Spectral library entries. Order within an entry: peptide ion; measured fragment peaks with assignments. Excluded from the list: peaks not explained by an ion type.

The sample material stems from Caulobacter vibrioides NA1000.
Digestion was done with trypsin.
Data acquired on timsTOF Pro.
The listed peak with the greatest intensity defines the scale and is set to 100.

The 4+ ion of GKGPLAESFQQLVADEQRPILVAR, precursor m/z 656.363
- 235.110 (4.6) internal-SF,
- 412.778 (4.6) y7^2+,
- 453.281 (9.9) b5,
- 524.321 (15.3) b6,
- 572.292 (5.1) b11^2+,
- 634.363 (92.5) y11^2+,
- 653.364 (5.8) b7,
- 722.380 (19.4) b20^3+,
- 740.395 (12.8) b8,
- 868.495 (6.6) y15^2+,
- 887.457 (7.9) b9,
- 952.614 (9.4) y8,
- 1366.778 (100.0) y12,
- 1479.874 (73.2) y13,
- 1607.929 (61.9) y14
Match confidence: 0.99